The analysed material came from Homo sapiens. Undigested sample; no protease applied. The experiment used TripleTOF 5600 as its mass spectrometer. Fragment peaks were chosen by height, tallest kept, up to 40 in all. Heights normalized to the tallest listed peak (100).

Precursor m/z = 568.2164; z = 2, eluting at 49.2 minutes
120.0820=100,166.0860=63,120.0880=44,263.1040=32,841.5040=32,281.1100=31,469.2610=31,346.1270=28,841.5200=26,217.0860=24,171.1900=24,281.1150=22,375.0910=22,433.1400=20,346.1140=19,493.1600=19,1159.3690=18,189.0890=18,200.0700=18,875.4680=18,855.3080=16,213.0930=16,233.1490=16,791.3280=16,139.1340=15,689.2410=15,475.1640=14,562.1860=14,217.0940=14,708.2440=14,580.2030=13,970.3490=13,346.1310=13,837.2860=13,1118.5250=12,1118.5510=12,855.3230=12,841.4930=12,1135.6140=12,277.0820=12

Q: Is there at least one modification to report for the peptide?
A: Yes, report oxidation on M4.

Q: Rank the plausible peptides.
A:
* SEEM(ox)SQFDF (firm)

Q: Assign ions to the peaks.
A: imm F at 120.08 | y1 at 166.09 | a2 at 189.09 | b2 at 217.09 | y2-H2O at 263.10 | y2 at 281.12 | b3 at 346.13 | b4 at 493.16 | b5-H2O at 562.19 | b5 at 580.20 | b6 at 708.24 | b7-CH4SO at 791.33 | b7 at 855.32 | b8 at 970.35

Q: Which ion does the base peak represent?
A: mz=120.0820; ion=imm F; description=the immonium ion of phenylalanine

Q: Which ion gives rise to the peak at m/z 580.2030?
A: m/z 580.2030 is labelled b5, which refers to the first 5 residues (SEEMS), charge 1+.

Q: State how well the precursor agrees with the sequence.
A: Against the calculated m/z of 568.2161, the error is +0.6 ppm.

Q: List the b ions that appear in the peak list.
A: b2, b3, b4, b5, b6, b7 and b8.